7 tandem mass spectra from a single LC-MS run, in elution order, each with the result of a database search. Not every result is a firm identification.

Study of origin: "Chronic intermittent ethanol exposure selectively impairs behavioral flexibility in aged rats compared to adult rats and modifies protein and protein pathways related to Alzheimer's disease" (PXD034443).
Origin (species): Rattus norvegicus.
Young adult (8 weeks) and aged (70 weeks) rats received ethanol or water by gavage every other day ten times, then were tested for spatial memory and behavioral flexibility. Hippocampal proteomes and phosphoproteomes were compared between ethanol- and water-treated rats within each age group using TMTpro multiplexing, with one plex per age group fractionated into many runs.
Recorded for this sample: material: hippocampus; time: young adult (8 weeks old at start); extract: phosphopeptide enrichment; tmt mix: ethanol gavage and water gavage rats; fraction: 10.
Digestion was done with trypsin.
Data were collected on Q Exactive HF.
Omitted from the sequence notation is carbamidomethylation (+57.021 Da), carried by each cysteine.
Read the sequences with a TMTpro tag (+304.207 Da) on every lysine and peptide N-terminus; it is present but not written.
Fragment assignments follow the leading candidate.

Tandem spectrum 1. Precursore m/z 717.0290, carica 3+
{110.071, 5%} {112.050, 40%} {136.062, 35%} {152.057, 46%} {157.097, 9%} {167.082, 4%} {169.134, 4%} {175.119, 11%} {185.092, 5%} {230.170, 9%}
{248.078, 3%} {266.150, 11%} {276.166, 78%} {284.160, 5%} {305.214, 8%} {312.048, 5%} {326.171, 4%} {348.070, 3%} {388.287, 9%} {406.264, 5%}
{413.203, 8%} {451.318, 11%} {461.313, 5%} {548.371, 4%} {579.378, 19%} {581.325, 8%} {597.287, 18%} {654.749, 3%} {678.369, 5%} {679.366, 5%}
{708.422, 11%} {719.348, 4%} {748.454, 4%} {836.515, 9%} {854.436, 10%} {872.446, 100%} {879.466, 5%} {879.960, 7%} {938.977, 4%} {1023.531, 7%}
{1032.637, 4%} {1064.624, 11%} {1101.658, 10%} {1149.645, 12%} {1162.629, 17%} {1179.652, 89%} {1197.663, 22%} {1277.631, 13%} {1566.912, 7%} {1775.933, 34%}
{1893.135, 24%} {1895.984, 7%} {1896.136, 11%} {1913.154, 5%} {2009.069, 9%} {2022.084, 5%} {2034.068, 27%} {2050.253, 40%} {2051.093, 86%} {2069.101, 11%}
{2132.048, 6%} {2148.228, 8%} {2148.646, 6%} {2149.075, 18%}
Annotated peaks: y1 +R = 175.119; y2 +T = 276.166; y8 = 872.446; b1 +R = 461.313; b4^2+ +PPR = 406.264; b8 = 1277.631; y8-H2O = 854.436; b7-H3PO4 = 1064.624; b8-H3PO4 = 1179.652; b14-H3PO4 = 1775.933; precursor = 2149.075; int PPSSLD = 597.287; cleaved tag = 305.214
Rank 1: RPPRPSS(ph)DPPSSLDTR
Match confidence: 60%
Competing matches: RPPRPS(ph)SDPPSSLDTR - 30%

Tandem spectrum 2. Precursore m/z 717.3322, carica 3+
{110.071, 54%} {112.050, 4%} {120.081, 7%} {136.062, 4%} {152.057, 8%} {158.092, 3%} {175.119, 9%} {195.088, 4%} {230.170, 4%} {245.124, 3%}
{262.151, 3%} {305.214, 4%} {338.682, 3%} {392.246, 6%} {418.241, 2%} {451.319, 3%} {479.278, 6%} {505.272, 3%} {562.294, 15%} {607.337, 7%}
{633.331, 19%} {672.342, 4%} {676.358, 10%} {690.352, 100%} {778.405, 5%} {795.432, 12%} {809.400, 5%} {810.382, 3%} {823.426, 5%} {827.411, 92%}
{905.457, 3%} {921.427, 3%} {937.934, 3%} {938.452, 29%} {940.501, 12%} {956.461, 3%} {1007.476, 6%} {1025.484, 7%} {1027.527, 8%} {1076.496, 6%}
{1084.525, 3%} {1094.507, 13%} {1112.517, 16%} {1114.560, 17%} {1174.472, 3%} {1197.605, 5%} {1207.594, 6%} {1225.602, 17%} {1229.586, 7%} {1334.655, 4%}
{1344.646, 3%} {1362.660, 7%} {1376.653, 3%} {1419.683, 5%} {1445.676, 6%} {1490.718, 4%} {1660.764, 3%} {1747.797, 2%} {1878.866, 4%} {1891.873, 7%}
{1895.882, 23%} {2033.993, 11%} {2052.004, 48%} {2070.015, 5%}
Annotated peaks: y1 +R = 175.119; y2 +S = 262.151; y4 +GV = 418.241; y5 +S = 505.272; y6 +G = 562.294; y7 +A = 633.331; y8 +G = 690.352; y9 +H = 827.411; y10 +L = 940.501; y11 +S = 1027.527; y12 +S = 1114.560; y13 +D = 1229.586; y14 +F = 1376.653; b1 +S = 392.246; b2 +S = 479.278; b3 +Q = 607.337; y1-NH3 = 158.092; y2-NH3 = 245.124; y8-H2O = 672.342; y9-H2O = 809.400; y9-NH3 = 810.382; y15-H3PO4 = 1445.676; y17-H3PO4 = 1660.764; b4-H3PO4 = 676.358; b5-H3PO4 = 823.426; b6-H3PO4 = 938.452; b7-H3PO4 = 1025.484; b8-H3PO4 = 1112.517; b9-H3PO4 = 1225.602; b10-H3PO4 = 1362.660; b11-H3PO4 = 1419.683; b12-H3PO4 = 1490.718; int HG = 195.088; Imm-H = 110.071; Imm-F = 120.081; cleaved tag = 305.214
Rank 1: SSQS(ph)FDSSLHGAGSGVSR
Match confidence: 99%
Mass error: -0.7 ppm; Intensity explained: 71%; Cleavages seen: 16 of 17

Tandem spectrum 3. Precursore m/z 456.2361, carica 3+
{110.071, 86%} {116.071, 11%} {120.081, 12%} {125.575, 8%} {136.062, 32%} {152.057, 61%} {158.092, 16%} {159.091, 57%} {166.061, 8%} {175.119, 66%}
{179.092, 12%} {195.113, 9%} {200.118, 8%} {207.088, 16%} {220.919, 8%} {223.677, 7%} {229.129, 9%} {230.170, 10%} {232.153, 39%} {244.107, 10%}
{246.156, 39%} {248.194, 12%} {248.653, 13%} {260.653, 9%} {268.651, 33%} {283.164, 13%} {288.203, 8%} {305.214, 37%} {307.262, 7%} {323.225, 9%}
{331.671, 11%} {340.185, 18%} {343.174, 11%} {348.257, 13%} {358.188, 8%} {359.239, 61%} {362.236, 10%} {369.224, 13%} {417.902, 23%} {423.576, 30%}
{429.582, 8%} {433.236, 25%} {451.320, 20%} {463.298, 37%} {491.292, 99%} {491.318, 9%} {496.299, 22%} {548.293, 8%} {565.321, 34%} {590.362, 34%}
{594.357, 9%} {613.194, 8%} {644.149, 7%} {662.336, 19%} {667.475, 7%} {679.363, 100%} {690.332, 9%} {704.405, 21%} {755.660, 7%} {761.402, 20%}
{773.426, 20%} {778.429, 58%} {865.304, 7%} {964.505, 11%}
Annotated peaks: y1 +R = 175.119; y2 +A = 246.156; y3 +L = 359.239; y4 +H = 496.299; y4^2+ = 248.653; b1 +W = 491.292; b2 +V = 590.362; b3 +N = 704.405; y1-NH3 = 158.092; y2-NH3 = 229.129; y5-H3PO4 = 565.321; y5-H3PO4^2+ = 283.164; y6-H3PO4 = 679.363; y6-H3PO4^2+ = 340.185; y7-H3PO4 = 778.429; b4-H3PO4 = 773.426; a1 = 463.298; precursor-H3PO4^3+ = 423.576; Imm-H = 110.071; Imm-W = 159.091; cleaved tag = 305.214
Rank 1: WVNS(ph)HLAR
Match confidence: 99%
Mass error: -1.1 ppm; Intensity explained: 59%; Cleavages seen: 7 of 7

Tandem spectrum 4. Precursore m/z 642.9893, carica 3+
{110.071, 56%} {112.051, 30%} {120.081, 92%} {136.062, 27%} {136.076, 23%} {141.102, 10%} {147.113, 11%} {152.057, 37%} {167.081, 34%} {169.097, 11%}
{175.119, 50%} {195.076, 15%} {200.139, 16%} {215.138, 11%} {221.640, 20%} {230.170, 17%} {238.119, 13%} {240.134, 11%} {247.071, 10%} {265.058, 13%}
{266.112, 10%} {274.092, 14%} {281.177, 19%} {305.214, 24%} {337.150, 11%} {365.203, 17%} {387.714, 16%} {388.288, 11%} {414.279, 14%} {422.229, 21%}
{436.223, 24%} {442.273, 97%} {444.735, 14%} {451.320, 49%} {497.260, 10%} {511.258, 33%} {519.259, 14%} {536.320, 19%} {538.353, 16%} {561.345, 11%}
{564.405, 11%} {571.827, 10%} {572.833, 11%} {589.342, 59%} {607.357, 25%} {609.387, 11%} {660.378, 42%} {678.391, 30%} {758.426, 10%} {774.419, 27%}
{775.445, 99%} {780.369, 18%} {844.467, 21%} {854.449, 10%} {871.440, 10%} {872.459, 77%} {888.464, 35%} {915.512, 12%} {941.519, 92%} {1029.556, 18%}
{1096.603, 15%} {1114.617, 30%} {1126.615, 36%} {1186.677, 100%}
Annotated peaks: y1 +R = 175.119; y4 +LTF = 536.320; y5 +A = 607.357; y6 +A = 678.391; y7 +P = 775.445; b1 +H = 442.273; b1^2+ = 221.640; b2 +F = 589.342; b3 +A = 660.378; b4 +N = 774.419; b4^2+ = 387.714; b5 +N = 888.464; b5^2+ = 444.735; y7-NH3 = 758.426; y8-H3PO4 = 844.467; y9-H3PO4 = 941.519; b5-NH3 = 871.440; b5-NH3^2+ = 436.223; a1 = 414.279; a2 = 561.345; int PA-CO = 141.102; int PA = 169.097; int LT = 215.138; int PAA = 240.134; int PS(ph) = 265.058; Imm-H = 110.071; Imm-F = 120.081; cleaved tag = 305.214
Rank 1: HFANNPS(ph)PAALTFR
Match confidence: 99%
Mass error: -0.7 ppm; Intensity explained: 54%; Cleavages seen: 10 of 13

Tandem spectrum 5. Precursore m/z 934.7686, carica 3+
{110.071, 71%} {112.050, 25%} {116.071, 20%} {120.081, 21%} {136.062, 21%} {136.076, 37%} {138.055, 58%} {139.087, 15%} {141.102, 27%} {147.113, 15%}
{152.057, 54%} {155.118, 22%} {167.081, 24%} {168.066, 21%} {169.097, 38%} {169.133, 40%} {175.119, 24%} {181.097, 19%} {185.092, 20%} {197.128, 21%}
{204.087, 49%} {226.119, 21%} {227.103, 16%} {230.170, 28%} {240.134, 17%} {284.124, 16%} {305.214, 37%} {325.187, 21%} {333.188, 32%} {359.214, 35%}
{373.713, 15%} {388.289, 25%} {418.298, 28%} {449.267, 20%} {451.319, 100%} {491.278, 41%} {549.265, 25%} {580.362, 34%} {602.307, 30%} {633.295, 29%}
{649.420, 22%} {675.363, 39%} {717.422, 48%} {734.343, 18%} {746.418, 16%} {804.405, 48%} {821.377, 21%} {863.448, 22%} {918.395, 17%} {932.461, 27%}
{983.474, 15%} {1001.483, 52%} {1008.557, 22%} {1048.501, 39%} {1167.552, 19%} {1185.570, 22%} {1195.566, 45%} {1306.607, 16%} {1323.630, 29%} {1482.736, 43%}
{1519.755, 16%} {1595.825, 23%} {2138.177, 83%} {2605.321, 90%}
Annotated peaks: y1 +R = 175.119; y3 +AS = 333.188; y7 = 633.295; y8 +T = 734.343; y9 +S = 821.377; y11 +IN = 1048.501; y12 +F = 1195.566; y13 +Q = 1323.630; y15 +PV = 1519.755; b2 +GS = 449.267; b4 +PE = 675.363; b5 +E = 804.405; b6 +Q = 932.461; y10-NH3 = 918.395; y13-NH3 = 1306.607; b7-H3PO4 = 1001.483; b9-H3PO4 = 1185.570; int PVQ = 325.187; Imm-F = 120.081; cleaved tag = 305.214
Rank 1: GSPEEQS(ph)PSPVQFINSTGAGDASR
Match confidence: 90%
Competing matches: GSPEEQSPS(ph)PVQFINSTGAGDASR - 5%
Mass error: +0.4 ppm; Intensity explained: 29%; Cleavages seen: 13 of 23; From protein: Centrosomal protein of 41 kDa (Cep41, Q4KM37)

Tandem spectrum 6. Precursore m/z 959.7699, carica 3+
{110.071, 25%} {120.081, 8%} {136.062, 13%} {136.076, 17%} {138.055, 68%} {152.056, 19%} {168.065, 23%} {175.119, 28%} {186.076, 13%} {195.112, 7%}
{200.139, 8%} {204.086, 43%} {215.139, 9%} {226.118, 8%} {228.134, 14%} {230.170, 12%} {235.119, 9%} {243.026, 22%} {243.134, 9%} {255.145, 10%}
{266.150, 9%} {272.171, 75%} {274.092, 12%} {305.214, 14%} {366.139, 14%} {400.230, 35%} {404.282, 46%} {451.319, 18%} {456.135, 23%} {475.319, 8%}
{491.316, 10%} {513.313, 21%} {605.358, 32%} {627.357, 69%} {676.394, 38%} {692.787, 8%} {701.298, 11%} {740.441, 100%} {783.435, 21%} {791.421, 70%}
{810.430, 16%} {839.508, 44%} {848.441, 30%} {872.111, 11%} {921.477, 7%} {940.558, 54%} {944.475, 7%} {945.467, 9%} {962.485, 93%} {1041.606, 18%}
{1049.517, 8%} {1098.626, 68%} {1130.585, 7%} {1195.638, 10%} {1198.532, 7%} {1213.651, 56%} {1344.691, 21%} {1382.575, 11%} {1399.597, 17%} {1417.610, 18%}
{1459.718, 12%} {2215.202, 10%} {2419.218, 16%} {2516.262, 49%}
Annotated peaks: y1 +R = 175.119; y2 +P = 272.171; y3 +Q = 400.230; y4 +L = 513.313; y5 +N = 627.357; y6 +L = 740.441; y7 +V = 839.508; y8 +T = 940.558; y9 +T = 1041.606; y10 +G = 1098.626; y11 +D = 1213.651; y12 +M = 1344.691; y13 +D = 1459.718; b1 +V = 404.282; b2 +S = 491.316; b3 +N = 605.358; b4 +A = 676.394; b5 +D = 791.421; b6 +G = 848.441; b7 +N = 962.485; b8 +S = 1049.517; y2-NH3 = 255.145; y11-H2O = 1195.638; b7-H2O = 944.475; int LN-CO = 200.139; int QP = 226.118; int LN = 228.134; cleaved tag = 305.214
Rank 1: VSNADGNSS(ph)DSDMDGTTVLNLQPR
Match confidence: 55%
Competing matches: VSNADGNSSDS(ph)DMDGTTVLNLQPR - 40%
From protein: Sodium/hydrogen exchanger 2 (Slc9a2, P48763)

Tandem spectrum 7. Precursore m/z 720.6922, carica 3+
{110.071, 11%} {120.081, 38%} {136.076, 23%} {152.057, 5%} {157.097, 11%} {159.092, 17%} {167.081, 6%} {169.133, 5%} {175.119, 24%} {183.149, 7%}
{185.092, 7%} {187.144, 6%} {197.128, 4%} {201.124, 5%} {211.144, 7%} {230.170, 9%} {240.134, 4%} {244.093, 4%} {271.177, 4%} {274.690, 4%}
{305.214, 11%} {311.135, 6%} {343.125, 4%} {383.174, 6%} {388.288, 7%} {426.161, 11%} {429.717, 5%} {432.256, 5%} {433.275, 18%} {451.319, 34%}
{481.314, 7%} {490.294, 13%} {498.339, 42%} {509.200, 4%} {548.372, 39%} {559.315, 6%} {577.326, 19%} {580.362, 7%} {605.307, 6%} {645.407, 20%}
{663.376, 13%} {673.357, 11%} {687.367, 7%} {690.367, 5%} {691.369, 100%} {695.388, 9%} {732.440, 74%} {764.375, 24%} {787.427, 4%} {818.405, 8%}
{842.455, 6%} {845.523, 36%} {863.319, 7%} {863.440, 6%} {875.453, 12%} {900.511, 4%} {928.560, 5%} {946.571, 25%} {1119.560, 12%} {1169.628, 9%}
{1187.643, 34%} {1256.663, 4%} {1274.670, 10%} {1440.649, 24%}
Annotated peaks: y1 +R = 175.119; y4 +PLL = 498.339; y5 +F = 645.407; y6 +S = 732.440; y7 +L = 845.523; y8 +T = 946.571; b1 +Q = 433.275; b2 +G = 490.294; b3 +S = 577.326; b4 +N = 691.369; b6 +PS = 875.453; y2-NH3 = 271.177; y4-NH3 = 481.314; y8-H2O = 928.560; y11-H3PO4 = 1187.643; y12-H3PO4 = 1274.670; b3-H2O = 559.315; b4-H2O = 673.357; a4 = 663.376; int PS-CO = 157.097; int PS-H2O = 167.081; int PL-CO = 183.149; int PS = 185.092; int LS = 201.124; int PL = 211.144; Imm-F = 120.081; cleaved tag = 305.214
Rank 1: QGSNPSGS(ph)DTLSFPLLR
Match confidence: 90%
Mass error: -1.7 ppm; Intensity explained: 61%; Cleavages seen: 11 of 16; From protein: Ankyrin repeat and IBR domain-containing protein 1 (Ankib1, D4A731)